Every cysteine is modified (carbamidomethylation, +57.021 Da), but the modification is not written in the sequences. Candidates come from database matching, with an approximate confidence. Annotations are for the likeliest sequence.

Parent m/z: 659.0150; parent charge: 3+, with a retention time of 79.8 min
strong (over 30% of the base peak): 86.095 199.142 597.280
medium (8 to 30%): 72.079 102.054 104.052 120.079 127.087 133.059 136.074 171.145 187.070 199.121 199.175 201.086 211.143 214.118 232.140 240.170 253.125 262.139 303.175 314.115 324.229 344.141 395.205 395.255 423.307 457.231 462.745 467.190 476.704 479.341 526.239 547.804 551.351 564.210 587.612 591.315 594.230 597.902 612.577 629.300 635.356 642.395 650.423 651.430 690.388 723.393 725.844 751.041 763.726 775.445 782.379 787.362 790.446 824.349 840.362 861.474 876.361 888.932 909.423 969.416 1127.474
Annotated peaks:
| m/z | ion |
|---|---|
| 232.14 | y2 |
| 395.21 | y3 |
| 526.24 | y4 |
| 597.28 | y5 |
| 840.36 | y7 |
| 969.42 | y8 |
| 1127.47 | y10 |
| 199.14 | b2 |
| 476.70 | y8-17^2 |
| 324.23 | internal-PIL |
| 551.35 | internal-PILVGA |
| 72.08 | immonium V |
| 86.10 | immonium L/I |
| 102.05 | immonium E |
| 104.05 | immonium M |
| 136.07 | immonium Y |
Candidate: VVPILVGAVSAENEAMYGR
How sure: 90%
PTMs: none
Molecular formula: C87H143N23O27S
Calculated mass: 1974.0244 Da
Share of listed intensity explained: 39%
Bond coverage: 8 of 18
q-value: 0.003
Stretches of unproven order: P3-V9, S10-A11, N13-E14, G18-R19

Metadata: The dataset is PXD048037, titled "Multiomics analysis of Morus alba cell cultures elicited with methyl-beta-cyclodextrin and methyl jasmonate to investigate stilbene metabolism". The sample material stems from Morus alba. Conditions of this sample: material: suspension culture cells; extract: total protein, phenol extraction, tryptic digest. Proteolysis was carried out with trypsin. Fragmentation: CID; instrument: 6550 iFunnel Q-TOF LC/MS.